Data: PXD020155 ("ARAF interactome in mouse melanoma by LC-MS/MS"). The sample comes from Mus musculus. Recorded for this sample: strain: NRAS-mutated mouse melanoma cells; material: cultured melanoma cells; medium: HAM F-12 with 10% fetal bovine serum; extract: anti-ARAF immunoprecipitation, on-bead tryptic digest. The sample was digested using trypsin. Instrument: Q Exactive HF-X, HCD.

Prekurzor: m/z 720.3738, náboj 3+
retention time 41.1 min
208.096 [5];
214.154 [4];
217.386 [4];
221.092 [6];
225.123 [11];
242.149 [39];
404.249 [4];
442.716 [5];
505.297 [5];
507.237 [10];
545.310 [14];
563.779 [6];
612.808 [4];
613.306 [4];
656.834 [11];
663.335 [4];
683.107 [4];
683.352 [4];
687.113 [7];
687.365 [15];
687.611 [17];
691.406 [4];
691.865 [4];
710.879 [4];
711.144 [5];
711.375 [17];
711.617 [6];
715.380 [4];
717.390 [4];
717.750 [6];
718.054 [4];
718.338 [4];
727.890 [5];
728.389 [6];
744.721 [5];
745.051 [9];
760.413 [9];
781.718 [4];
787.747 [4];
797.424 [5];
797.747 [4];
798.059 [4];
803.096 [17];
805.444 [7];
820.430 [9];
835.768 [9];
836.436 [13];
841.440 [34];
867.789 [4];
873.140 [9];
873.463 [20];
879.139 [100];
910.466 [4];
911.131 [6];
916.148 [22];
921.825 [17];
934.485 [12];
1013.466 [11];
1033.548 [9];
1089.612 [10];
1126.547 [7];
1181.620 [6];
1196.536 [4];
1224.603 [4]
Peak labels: y3 = 404.249 | b7^2 = 442.716 | y4 = 505.297 | b8^2 = 507.237 | b9^2 = 563.779 | b10^2 = 613.306 | y7 = 805.444 | y8 = 934.485 | b8 = 1013.466 | y9 = 1033.548 | b9 = 1126.547
Best match: KLHDFQDEIVENSVTKEK (fairly confident, 90%)
Modifications: none; Formula: C94H151N25O33; Intensity explained: 13%; Backbone bonds with an ion: 7 of 17; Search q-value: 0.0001; Protein: E3 ubiquitin-protein ligase BRE1A (Rnf20, Q5DTM8); Location: 855-872; Species: Mus musculus; Measured neutral mass: 2158.100 Da; Order taken from the database: K1-D7, N12-V14, K16-K18